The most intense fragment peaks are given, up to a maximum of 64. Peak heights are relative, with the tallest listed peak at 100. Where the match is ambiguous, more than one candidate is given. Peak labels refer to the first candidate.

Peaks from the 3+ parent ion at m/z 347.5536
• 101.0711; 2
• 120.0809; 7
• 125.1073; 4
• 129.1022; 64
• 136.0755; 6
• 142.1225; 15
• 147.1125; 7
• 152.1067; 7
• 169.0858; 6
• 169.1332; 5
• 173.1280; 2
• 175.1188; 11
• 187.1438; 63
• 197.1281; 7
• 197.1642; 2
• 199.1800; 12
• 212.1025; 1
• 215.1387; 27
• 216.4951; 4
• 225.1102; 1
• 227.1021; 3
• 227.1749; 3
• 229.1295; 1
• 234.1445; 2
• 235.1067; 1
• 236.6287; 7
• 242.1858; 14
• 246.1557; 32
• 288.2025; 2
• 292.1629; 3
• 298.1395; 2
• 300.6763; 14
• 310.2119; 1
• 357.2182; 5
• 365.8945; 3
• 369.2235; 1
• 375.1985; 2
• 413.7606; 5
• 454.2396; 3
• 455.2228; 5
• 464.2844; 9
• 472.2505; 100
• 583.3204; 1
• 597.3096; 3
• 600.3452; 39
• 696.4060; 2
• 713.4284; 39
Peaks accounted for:
- y1 +R, 175.12
- y2 +A, 246.16
- y3 +E, 375.20
- y4 +P, 472.25
- y4(2+), 236.63
- y5 +K, 600.35
- y5(2+), 300.68
- y6 +L, 713.43
- y6(2+), 357.22
- y7(2+) +I, 413.76
- y8(2+) +T, 464.28
- b2 +LT, 215.14
- y2-NH3, 229.13
- y4-H2O, 454.24
- y4-NH3, 455.22
- y5-NH3, 583.32
- y5-NH3(2+), 292.16
- y6-NH3, 696.41
- b2-H2O, 197.13
- b3-H2O, 310.21
- a2, 187.14
- IL-CO internal, 199.18
- PE internal, 227.10
- IL internal, 227.17
- LK internal, 242.19
- PEA internal, 298.14
Peptide: LTILKPEAR
Probability correct: 50%
Other candidates: LTLLKPEAR (50%)
The sequence fits with Ile and with Leu.
Precursor neutral mass: 1039.639 Da

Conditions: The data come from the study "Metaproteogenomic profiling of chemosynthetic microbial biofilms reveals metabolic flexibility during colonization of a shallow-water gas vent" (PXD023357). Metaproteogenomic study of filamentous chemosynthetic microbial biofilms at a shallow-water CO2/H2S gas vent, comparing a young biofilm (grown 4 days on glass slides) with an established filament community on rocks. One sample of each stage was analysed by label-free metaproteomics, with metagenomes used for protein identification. Sample details: organism: microbial mat metagenome (Epsilon- and Gammaproteobacteria); material: filamentous microbial biofilm; setting: shallow-water marine gas vent, about 3 m depth; extract: total protein, Laemmli buffer and urea, in-gel trypsin digest; method: label-free nanoLC-MS/MS, C18, Q Exactive HF, data-dependent acquisition. Digested with trypsin.